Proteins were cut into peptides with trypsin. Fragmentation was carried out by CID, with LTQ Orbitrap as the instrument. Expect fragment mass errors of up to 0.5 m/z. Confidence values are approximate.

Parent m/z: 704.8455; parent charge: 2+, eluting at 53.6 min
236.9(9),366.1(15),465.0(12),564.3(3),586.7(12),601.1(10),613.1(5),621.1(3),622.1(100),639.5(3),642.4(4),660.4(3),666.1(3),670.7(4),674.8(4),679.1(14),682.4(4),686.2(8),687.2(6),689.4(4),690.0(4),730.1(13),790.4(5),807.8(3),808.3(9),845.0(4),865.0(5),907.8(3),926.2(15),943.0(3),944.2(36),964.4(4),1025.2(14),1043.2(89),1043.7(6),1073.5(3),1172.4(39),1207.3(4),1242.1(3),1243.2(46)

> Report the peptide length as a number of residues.
13 residues.

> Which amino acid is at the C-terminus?
F (phenylalanine).

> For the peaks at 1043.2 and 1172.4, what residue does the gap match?
Measured gap 129.2 versus residue mass 129.0: a match to glutamate (E).

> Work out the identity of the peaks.
* 236.9 = y2
* 366.1 = y3
* 465.0 = y4
* 564.3 = y5
* 679.1 = y6
* 808.3 = y7
* 601.1 = b6
* 730.1 = b7
* 845.0 = b8
* 944.2 = b9
* 1043.2 = b10
* 1172.4 = b11
* 1243.2 = b12
* 926.2 = b9-H2O
* 1025.2 = b10-H2O

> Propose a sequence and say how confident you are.
LSTADIEDVVEAF
Estimated confidence: confident

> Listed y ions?
y2, y3, y4, y5, y6 and y7.

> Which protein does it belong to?
NADH-dependent flavin oxidoreductase (yqjM, Q9HQZ6, Halobacterium salinarum), residues 151 to 163.

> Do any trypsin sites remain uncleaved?
It has none.